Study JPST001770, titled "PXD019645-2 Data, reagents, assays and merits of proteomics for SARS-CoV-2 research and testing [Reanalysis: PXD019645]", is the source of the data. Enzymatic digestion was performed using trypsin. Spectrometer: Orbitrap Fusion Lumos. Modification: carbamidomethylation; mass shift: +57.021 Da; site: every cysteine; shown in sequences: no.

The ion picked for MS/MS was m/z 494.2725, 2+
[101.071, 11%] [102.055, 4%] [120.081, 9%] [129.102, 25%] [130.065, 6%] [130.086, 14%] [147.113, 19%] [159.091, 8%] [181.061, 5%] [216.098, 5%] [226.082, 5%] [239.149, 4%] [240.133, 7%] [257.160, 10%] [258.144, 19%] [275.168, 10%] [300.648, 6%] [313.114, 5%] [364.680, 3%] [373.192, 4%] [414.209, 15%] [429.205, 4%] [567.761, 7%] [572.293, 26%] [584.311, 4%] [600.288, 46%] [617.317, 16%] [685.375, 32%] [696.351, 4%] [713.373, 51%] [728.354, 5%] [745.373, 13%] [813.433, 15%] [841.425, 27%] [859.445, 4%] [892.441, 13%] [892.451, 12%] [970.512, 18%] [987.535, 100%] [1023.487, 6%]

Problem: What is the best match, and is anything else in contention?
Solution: REQWLQK
Match probability: 95%

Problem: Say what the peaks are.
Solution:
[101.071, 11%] [Q immonium] [102.055, 4%] [E immonium] [120.081, 9%] [none] [129.102, 25%] [y1-H2O] [130.065, 6%] [none] [130.086, 14%] [y1-NH3] [147.113, 19%] [y1] [159.091, 8%] [W immonium] [181.061, 5%] [none] [216.098, 5%] [none] [226.082, 5%] [none] [239.149, 4%] [none] [240.133, 7%] [none] [257.160, 10%] [y2-H2O] [258.144, 19%] [y2-NH3] [275.168, 10%] [y2] [300.648, 6%] [b4(2+)] [313.114, 5%] [none] [364.680, 3%] [none] [373.192, 4%] [none] [414.209, 15%] [b3] [429.205, 4%] [none] [567.761, 7%] [none] [572.293, 26%] [a4] [584.311, 4%] [none] [600.288, 46%] [b4] [617.317, 16%] [none] [685.375, 32%] [a5] [696.351, 4%] [b5-NH3] [713.373, 51%] [b5] [728.354, 5%] [none] [745.373, 13%] [none] [813.433, 15%] [a6] [841.425, 27%] [b6] [859.445, 4%] [none] [892.441, 13%] [none] [892.451, 12%] [none] [970.512, 18%] [none] [987.535, 100%] [prec] [1023.487, 6%] [none]

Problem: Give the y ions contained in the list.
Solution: y1 and y2.

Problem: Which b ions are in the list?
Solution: b3, b4, b5 and b6.